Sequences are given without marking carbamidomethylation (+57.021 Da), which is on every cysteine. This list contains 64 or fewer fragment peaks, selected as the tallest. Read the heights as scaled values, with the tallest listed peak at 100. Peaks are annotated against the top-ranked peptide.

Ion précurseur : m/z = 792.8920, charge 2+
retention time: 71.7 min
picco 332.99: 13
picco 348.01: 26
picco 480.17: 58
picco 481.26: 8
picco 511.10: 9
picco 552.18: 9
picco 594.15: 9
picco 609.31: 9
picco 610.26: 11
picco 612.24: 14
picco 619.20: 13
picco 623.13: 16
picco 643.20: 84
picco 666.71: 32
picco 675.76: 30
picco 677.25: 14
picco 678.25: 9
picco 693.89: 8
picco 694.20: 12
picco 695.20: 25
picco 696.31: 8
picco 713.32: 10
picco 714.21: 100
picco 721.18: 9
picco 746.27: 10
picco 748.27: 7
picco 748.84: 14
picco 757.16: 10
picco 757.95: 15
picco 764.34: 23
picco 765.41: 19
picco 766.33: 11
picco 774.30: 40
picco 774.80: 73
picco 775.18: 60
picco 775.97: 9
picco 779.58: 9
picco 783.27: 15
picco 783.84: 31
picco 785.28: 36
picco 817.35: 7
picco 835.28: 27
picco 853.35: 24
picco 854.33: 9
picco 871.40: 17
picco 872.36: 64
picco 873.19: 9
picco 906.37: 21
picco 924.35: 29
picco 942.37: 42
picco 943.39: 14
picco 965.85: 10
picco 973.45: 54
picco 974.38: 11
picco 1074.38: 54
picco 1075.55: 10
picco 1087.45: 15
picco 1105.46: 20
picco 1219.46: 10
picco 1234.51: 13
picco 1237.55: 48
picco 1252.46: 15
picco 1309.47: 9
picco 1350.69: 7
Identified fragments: 332.99 (y(3)), 348.01 (b(3)), 480.17 (y(4)), 481.26 (y(4) iso1), 511.10 (b(4)), 594.15 (b(5)-18), 612.24 (b(5)), 619.20 (y(11)(2+)), 643.20 (y(5)), 675.76 (y(12)(2+)), 695.20 (b(6)-18), 713.32 (b(6)), 714.21 (y(6)), 783.84 (prec-18(2+)), 785.28 (y(7)), 853.35 (b(8)-18), 871.40 (b(8)), 872.36 (y(8)), 873.19 (y(8) iso1), 924.35 (b(9)-18), 942.37 (b(9)), 943.39 (b(9) iso1), 973.45 (y(9)), 974.38 (y(9) iso1), 1074.38 (y(10)), 1075.55 (y(10) iso1), 1087.45 (b(10)-18), 1105.46 (b(10)), 1219.46 (y(11)-18), 1234.51 (b(11)-18), 1237.55 (y(11)), 1252.46 (b(11)), 1309.47 (b(12)), 1350.69 (y(12))
Candidates:
1. SFIYTTSAAYFGTR (highly likely, 90%)
Modifications: none
Chemical formula: C74H105N17O22
Theoretical neutral mass: 1583.7620 Da
Precursor mass error: +4.7 ppm
Precursor neutral mass: 1583.769 Da

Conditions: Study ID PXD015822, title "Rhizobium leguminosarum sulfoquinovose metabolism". Source species: Rhizobium cf. leguminosarum. Experimental condition: material: whole cell lysate; treatment: sulfoquinovose. Digestion: trypsin. The mass spectrometer used was LTQ Orbitrap Elite, with CID as the fragmentation method. Low-resolution MS/MS; allow 0.5 m/z on fragment masses.